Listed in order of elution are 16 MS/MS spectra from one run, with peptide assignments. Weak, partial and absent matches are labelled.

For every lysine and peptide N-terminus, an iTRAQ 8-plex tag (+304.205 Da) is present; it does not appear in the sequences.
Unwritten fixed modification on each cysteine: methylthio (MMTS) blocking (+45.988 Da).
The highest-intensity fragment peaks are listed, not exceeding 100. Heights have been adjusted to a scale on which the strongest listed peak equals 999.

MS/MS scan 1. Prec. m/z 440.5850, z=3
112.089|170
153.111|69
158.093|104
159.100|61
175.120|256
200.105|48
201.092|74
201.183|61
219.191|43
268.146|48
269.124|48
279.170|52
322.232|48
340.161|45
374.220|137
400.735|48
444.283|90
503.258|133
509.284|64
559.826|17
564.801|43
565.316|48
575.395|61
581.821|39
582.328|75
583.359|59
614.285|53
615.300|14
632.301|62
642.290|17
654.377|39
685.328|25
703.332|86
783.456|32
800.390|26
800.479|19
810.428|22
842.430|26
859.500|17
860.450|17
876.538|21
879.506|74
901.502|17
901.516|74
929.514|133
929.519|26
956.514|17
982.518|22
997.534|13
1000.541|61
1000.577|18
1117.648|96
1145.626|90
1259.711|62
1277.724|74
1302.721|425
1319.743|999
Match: RRAEEAQR (high, 90%)
Mods: only the fixed ones; Chemical formula: C46[13C]7H94N21[15N]O17; Error: -3.1 ppm; Explained intensity: 50%; Stretches of unproven order: R1-R2
Peak identities: precursor+ (1319.743), y1+ (175.120), y3+ (374.220), b5-NH3+ (929.514), y4+ (503.258), y1-NH3+ (158.093), b7+ (1145.626), y6+ (703.332), b6++ (509.284), y5+ (632.301), b6-NH3+ (1000.541), y5-H2O+ (614.285), b4-NH3++ (400.735), b7-NH3++ (564.801), y6-H2O+ (685.328), b4-NH3+ (800.479)

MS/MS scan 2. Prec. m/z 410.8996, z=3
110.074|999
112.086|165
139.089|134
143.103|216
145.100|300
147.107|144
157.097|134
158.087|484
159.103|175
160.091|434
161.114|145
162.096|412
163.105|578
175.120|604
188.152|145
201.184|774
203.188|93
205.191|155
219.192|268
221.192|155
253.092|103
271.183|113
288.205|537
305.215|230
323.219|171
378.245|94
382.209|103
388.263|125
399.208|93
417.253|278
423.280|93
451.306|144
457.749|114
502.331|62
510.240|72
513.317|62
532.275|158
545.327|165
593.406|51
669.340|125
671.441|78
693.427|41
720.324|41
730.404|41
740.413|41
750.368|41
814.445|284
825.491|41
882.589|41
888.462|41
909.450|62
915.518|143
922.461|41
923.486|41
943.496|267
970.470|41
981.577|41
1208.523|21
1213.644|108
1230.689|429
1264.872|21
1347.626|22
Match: TRHDEIR (moderate, 70%) / DRTHELR (very low, 5%)
The evidence is split between these peptides.
Peak identities for the leading candidate: Imm-H (110.074), y1+ (175.120), y2+ (288.205), precursor+ (1230.689), b4+ (814.445), b5+ (943.496), tag ion (305.215), Imm-R-NH3 (112.086), y4+ (532.275), y5+ (669.340)

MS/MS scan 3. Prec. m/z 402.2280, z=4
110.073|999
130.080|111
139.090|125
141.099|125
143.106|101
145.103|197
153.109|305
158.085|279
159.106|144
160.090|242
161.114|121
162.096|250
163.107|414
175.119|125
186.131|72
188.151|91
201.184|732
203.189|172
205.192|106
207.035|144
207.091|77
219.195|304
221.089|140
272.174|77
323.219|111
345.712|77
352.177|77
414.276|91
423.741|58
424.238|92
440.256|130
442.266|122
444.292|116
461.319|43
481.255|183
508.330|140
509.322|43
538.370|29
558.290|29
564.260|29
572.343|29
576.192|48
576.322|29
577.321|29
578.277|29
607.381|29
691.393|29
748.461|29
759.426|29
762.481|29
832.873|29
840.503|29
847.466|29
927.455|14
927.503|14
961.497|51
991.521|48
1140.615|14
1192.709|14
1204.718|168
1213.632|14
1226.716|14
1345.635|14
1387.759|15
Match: RQEENHGK (very low, 30%)
Peak identities: Imm-H (110.073), b5++ (481.255), y2+ (508.330), b4++ (424.238), b5+ (961.497), b1+ (461.319), b2-NH3+ (572.343), b4+ (847.466)

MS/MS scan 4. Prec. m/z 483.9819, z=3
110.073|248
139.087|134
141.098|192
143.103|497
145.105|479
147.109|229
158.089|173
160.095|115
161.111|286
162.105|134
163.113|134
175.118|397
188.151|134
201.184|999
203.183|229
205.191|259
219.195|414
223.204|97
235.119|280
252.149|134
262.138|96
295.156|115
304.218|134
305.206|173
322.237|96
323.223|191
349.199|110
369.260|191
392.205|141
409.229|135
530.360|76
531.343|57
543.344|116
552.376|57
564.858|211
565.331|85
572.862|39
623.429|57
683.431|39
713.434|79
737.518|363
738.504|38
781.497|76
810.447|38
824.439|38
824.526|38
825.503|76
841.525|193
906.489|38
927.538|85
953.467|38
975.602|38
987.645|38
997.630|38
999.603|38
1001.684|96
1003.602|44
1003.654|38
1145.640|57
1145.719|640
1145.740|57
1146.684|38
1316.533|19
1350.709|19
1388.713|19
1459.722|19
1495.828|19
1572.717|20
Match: unidentified

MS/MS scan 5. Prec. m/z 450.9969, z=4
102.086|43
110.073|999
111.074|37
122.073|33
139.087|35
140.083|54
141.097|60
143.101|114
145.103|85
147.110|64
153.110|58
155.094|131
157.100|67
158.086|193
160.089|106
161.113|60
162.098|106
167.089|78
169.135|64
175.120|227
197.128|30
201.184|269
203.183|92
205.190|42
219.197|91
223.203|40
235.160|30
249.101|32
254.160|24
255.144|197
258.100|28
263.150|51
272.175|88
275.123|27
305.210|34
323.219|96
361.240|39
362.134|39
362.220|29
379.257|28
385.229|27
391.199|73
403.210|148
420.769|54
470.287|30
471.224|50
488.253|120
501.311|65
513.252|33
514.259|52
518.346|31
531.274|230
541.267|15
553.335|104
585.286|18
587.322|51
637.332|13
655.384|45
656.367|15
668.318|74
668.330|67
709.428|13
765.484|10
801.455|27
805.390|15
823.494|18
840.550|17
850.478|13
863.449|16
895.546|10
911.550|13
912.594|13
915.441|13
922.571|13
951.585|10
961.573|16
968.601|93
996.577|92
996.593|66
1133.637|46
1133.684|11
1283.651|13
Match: GRPGPVAGHHQMPR (very high, 99%)
Mods: only the fixed ones; Chemical formula: C70[13C]7H125N28[15N]O19S; Error: -2.6 ppm; Explained intensity: 42%; Stretches of unproven order: G1-R2, P3-P5, V6-A7
Peak identities: Imm-H (110.073), y4+ (531.274), y1+ (175.120), y2-NH3+ (255.144), y3+ (403.210), a8+ (968.601), y2+ (272.175), y5+ (668.330), b8+ (996.593), b2-NH3+ (501.311), b9+ (1133.637), b4-NH3+ (655.384), tag ion (305.210), b7++ (470.287), b5++ (385.229), y2-H2O+ (254.160), y11-NH3++ (585.286), y6+ (805.390), y12+ (1283.651)

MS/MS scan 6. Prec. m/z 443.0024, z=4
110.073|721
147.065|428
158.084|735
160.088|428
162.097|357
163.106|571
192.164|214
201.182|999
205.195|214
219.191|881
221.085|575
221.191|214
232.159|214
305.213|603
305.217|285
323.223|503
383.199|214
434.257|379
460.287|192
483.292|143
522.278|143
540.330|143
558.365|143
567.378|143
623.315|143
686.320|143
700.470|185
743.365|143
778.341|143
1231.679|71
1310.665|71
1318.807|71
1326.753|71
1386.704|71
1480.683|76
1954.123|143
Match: unassigned

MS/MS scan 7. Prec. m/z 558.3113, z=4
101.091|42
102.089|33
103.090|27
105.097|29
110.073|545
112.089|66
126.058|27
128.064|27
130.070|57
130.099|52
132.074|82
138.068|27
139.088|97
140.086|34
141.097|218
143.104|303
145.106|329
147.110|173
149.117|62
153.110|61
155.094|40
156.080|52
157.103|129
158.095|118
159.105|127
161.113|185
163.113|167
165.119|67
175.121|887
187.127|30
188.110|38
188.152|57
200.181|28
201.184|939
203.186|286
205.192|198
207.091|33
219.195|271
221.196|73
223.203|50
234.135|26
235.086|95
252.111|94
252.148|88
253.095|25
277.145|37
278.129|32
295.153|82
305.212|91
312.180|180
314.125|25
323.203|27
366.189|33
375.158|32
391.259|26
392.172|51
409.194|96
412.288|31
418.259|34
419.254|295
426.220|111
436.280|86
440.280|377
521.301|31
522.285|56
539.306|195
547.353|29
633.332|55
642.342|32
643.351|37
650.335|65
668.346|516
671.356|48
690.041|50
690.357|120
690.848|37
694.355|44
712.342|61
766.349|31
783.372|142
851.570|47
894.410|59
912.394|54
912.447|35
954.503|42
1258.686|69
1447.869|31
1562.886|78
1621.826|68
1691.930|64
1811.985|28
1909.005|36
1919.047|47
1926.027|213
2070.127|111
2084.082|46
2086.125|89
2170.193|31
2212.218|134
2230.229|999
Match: not identified

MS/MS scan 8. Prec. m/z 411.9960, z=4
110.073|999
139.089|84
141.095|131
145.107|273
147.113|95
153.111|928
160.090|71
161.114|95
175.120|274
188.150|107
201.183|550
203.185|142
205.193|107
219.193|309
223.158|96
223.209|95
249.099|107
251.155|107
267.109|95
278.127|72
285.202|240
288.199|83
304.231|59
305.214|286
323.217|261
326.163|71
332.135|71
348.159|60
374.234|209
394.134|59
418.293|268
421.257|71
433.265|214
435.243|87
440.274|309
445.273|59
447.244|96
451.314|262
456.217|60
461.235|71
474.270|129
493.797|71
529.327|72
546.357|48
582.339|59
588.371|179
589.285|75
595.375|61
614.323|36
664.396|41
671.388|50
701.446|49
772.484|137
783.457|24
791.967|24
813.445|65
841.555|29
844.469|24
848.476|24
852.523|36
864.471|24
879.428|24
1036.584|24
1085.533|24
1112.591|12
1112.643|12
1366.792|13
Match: no confident match

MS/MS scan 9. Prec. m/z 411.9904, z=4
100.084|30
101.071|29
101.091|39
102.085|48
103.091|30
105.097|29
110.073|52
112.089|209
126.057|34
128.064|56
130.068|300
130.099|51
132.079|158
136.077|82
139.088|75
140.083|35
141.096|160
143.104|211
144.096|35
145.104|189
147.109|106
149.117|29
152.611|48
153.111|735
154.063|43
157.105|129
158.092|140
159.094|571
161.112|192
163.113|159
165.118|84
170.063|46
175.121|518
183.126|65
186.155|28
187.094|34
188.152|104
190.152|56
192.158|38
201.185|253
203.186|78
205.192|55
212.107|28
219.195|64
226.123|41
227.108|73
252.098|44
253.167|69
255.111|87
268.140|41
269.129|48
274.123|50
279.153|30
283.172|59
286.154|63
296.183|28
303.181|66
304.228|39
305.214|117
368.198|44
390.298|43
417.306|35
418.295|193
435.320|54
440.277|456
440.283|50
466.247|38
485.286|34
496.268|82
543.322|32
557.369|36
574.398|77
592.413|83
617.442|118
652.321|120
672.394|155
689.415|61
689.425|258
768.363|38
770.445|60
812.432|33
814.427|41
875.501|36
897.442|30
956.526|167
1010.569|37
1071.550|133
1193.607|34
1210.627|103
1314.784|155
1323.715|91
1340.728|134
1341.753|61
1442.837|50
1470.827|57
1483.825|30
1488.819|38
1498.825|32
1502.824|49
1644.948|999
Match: LRDAAQQAALQR (very low, 25%)
Peak identities: precursor+ (1644.948), y1+ (175.121), b3+ (689.425), b1+ (418.295), y9+ (956.526), b3-NH3+ (672.394), y1-NH3+ (158.092), y10+ (1071.550), tag ion (305.214), y11-NH3+ (1210.627), b2+ (574.398), y2+ (303.181), y2-NH3+ (286.154), b11+ (1470.827), a11+ (1442.837), a1+ (390.298), b2-NH3+ (557.369), Imm-Q (101.071)

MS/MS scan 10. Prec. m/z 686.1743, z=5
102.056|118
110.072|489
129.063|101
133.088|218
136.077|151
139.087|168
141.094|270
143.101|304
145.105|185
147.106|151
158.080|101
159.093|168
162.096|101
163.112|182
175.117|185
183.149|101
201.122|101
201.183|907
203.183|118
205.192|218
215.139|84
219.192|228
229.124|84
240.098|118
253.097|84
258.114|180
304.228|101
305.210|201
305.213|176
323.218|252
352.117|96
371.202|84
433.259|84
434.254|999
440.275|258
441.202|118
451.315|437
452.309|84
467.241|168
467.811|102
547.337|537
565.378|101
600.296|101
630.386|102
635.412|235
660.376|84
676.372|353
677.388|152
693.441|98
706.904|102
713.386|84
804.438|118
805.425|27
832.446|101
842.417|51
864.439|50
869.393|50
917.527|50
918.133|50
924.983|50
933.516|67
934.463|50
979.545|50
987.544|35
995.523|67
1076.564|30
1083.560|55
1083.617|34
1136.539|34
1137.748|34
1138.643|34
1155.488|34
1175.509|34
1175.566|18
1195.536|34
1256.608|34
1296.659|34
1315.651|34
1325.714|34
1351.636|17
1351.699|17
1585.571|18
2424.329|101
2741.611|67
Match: EIEQEAAVELSQLRDPQHDLDRVK (moderate, 75%)
Peak identities: b1+ (434.254), b2+ (547.337), Imm-H (110.072), y1+ (451.315), b3+ (676.372), tag ion (305.213), Imm-E (102.056), b4+ (804.438), int(DRV) (371.202)

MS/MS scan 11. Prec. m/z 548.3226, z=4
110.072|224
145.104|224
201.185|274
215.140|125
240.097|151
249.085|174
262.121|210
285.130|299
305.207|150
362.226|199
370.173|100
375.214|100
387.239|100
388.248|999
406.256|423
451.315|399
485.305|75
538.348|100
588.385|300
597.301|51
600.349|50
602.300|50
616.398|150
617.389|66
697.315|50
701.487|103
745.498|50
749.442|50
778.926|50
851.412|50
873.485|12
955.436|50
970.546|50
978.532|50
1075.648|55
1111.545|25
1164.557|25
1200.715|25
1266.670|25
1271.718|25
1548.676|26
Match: TPLEQEIFNLLHK (moderate, 75%)
Peak identities: b1+ (406.256), y1+ (451.315), y2+ (588.385), Imm-H (110.072), b3+ (616.398), b2-H2O+ (485.305), y6+ (1075.648), y10-H2O++ (778.926), b5+ (873.485)

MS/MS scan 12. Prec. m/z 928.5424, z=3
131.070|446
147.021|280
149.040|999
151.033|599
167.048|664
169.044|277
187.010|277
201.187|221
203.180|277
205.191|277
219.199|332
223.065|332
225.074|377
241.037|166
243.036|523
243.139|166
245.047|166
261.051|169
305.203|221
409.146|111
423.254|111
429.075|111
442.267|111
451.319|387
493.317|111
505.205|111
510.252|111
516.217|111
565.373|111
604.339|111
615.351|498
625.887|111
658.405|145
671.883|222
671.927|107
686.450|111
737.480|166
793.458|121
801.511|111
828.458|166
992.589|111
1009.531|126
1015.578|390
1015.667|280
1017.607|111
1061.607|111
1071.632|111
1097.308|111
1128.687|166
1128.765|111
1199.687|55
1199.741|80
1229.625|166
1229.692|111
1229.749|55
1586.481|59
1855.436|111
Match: KFESEILEAISQNSVVIIR (high, 85%)
Mods: only the fixed ones; Chemical formula: C111[13C]14H211N31[15N]2O37; Error: -0.0 ppm; Explained intensity: 14%; Stretches of unproven order: K1-E5, L7-E8, S11-N13, S14-R19
Peak identities: b5++ (615.351), y9+ (1015.578), b6++ (671.883), b9++ (828.458), y10+ (1128.687), y6+ (686.450), b5+ (1229.692), y11+ (1199.687)

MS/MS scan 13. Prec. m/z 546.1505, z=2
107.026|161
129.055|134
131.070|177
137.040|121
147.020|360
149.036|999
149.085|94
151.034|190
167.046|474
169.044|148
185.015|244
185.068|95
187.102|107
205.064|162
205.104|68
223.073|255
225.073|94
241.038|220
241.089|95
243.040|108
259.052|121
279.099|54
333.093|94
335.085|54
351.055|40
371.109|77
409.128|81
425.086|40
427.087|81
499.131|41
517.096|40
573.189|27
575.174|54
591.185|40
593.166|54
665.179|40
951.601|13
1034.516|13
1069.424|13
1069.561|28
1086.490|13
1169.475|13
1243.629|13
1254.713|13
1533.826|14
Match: not identified

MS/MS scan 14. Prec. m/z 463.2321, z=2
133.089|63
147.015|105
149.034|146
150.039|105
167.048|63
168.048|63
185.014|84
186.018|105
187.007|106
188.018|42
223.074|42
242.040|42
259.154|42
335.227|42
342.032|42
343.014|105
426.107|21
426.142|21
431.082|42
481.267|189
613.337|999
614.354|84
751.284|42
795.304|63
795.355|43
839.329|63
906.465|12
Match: not identified

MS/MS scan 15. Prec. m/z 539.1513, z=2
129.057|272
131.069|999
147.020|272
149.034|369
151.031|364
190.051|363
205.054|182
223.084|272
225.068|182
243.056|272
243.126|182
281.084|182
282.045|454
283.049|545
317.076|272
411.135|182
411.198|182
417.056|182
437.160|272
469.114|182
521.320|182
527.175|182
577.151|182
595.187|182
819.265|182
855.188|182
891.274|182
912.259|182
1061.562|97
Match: no confident match

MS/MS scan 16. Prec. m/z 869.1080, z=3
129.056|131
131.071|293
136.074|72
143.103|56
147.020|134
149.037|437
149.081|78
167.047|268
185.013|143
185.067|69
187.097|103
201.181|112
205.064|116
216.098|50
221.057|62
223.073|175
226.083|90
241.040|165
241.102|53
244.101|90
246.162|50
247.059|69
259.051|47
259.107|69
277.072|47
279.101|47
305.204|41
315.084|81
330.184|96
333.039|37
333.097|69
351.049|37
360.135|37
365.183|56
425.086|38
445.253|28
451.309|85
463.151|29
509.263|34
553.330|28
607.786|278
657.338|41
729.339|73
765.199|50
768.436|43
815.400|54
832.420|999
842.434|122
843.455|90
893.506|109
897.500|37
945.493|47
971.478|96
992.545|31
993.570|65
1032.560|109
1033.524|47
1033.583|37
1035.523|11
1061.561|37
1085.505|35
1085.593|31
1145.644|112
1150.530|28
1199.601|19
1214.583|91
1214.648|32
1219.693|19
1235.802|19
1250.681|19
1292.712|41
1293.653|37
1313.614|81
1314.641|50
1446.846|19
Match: GM(+15.99)YGIENEVFLSLPCILNAR (high, 90%)
Mods: oxidation on M2; Chemical formula: C108[13C]7H185N28[15N]O33S3; Error: -1.4 ppm; Explained intensity: 25%; Stretches of unproven order: G1-M2, Y3-G4, F10-S12, P14-R20
Peak identities: y7+ (832.420), b5+ (842.434), b6+ (971.478), b8+ (1214.583), b9+ (1313.614), b4+ (729.339), Imm-Y (136.074), y7-NH3+ (815.400), y8+ (945.493), b7+ (1085.505), b2+ (509.263)

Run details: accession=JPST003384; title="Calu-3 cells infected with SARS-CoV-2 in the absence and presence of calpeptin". The sample was prepared from Homo sapiens. The study examines how the proteome of the human lung adenocarcinoma cell line Calu-3 changes on SARS-CoV-2 infection. Infection was done with and without calpeptin, a cysteine protease inhibitor that acts on the viral protease Mpro and on host cathepsin L and calpain. Each sample was fractionated, apparently by cation exchange, and the fractions were analysed by LC-MS/MS. Sample details: strain: Calu-3; material: cells. Digestion: trypsin. Analysis was carried out on TripleTOF 5600.